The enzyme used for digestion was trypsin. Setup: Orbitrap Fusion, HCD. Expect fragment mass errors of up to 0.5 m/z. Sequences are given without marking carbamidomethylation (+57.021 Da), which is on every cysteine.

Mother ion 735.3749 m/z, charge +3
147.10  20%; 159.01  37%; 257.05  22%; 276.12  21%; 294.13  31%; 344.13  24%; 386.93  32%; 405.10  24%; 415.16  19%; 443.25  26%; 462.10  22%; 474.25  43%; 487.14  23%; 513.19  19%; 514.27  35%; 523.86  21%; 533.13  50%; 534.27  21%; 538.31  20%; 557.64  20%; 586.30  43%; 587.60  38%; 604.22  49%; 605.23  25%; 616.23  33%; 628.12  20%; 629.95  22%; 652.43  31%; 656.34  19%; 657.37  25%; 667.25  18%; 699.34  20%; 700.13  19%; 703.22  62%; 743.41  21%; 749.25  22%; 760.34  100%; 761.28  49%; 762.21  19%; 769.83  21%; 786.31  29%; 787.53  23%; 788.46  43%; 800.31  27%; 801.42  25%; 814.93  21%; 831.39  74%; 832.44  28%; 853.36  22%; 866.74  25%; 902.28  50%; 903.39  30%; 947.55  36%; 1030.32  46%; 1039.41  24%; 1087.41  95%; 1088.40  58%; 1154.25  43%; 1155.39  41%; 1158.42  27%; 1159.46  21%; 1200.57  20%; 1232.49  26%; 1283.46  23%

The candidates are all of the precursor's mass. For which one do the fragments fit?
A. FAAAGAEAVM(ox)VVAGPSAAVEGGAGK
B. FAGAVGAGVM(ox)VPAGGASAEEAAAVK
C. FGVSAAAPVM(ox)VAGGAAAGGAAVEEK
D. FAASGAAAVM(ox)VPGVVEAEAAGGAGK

C, namely FGVSAAAPVM(ox)VAGGAAAGGAAVEEK. Matched b and y ions per candidate: 3 for A, 5 for B, 16 for C and 3 for D.

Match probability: 99%
Identified fragments: y(1) = 147.10; y(2) = 276.12; y(3) = 405.10; b(5) = 462.10; y(4)-NH3 or y(11)(2+) = 487.14; b(11)(2+) = 523.86; b(6) = 533.13; b(6)+i = 534.27; b(13)(2+) = 587.60; b(7) = 604.22; b(7)+i = 605.23; b(14)(2+) = 616.23; y(6)-H2O = 628.12; y(7) = 703.22; y(8) = 760.34; y(8)+i = 761.28; b(9) = 800.31; y(9) = 831.39; y(9)+i = 832.44; y(10) = 902.28; y(10)+i = 903.39; b(10) = 947.55; y(12) = 1030.32; y(13) = 1087.41; y(13)+i = 1088.40; y(14) = 1158.42; y(14)+i = 1159.46